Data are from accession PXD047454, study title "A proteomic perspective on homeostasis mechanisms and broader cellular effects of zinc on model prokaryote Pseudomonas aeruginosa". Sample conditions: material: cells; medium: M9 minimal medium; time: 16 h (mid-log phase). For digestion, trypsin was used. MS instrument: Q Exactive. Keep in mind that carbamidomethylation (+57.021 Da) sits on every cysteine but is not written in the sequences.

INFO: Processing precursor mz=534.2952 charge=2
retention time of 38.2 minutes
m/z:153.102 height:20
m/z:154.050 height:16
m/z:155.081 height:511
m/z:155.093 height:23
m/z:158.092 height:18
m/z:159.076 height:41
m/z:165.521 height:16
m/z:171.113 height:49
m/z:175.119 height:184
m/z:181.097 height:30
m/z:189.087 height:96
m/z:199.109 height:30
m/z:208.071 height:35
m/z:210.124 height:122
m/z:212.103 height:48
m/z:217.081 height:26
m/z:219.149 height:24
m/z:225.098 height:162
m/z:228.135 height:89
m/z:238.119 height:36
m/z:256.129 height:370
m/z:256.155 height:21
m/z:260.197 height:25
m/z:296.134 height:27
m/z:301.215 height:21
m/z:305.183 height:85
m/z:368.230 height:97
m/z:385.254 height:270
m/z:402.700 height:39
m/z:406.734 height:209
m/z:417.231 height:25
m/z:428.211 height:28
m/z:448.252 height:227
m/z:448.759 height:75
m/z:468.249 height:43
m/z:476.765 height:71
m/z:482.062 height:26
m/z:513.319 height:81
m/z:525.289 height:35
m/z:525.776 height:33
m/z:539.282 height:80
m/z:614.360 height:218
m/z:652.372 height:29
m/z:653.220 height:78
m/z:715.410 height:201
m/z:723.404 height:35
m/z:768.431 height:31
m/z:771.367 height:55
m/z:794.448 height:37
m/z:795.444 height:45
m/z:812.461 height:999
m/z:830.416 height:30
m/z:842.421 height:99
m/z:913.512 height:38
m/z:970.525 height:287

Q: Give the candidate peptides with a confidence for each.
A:
1. PGTPTTQPLR (prob. 99%)

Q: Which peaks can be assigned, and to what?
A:
b2+	155.08
y1-NH3+	158.09
internal GT	159.08
internal TP-CO	171.11
y1+	175.12
internal TP-H2O	181.10
internal TP	199.11
a3+	228.14
b3-H2O+	238.12
b3+	256.13
y3-NH3+	368.23
y3+	385.25
y7++	406.73
internal PTTQ	428.21
y8-H2O++	448.25
y9-H2O++	476.77
y4+	513.32
parent-H2O++	525.29
parent-NH3++	525.78
y5+	614.36
y6+	715.41
y7-H2O+	794.45
y7+	812.46
y8+	913.51
y9+	970.53

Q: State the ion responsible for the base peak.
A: m/z 812.461: y7+, the last 7 residues (PTTQPLR), charge 1+.

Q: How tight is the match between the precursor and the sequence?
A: m/z (calc) = 534.2958; error = -1.2 ppm.